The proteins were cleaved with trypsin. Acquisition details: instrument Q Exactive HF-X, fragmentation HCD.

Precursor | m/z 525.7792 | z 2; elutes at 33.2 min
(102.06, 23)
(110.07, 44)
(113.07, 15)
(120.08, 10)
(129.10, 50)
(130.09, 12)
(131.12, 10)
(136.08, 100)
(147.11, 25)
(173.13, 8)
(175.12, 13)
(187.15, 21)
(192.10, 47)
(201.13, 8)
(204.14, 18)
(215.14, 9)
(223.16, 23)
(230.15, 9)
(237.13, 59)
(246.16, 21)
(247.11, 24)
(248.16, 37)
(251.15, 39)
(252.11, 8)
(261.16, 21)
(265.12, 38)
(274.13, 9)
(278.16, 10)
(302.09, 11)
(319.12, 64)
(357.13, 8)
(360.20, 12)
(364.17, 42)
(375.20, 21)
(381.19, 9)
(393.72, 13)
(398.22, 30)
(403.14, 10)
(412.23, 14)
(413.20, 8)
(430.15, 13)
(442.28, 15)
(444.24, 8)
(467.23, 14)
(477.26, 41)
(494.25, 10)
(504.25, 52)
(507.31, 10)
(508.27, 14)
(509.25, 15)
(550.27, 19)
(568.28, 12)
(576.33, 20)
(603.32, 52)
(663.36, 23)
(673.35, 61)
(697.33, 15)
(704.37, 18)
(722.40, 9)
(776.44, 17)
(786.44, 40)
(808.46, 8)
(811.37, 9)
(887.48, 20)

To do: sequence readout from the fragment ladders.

The precursor sits at m/z 525.7792 with charge 2+, so the neutral mass is 1049.544 Da.

Here is the y series, read from the C-terminus and starting from water plus a proton (19.018):
y1 147.11: +128.09 = K
y2 261.16: +114.05 = N
y3 398.22: +137.06 = H
y5 673.35: +275.13 = a gap (could be F + Q, or K + M(+15.99), in either order)
y6 786.44: +113.09 = L/I
y7 887.48: +101.04 = T
What is left from the last y ion to MH+: 163.07 = Y

So far the sequence reads YTL<275.13>HNK, with masses in place of the unread parts. I and L are not distinguished.

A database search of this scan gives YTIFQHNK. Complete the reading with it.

275.13 Da is FQ, whose residues add up to 275.127.
Total: 1049.529 Da calculated, 1049.544 Da from the precursor.

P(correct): 99%
Ions assigned: immonium H at 110.07, immonium F at 120.08, y1-H2O at 129.10, y1-NH3 at 130.09, immonium Y at 136.08, y1 at 147.11, a2 at 237.13, b2-H2O at 247.11, y2 at 261.16, b2 at 265.12, b3-H2O at 360.20, y3-NH3 at 381.19, y6²⁺ at 393.72, y3 at 398.22, FQH internal at 413.20, y7²⁺ at 444.24, y4-H2O at 508.27, y4-NH3 at 509.25, y5 at 673.35, y6 at 786.44, y7 at 887.48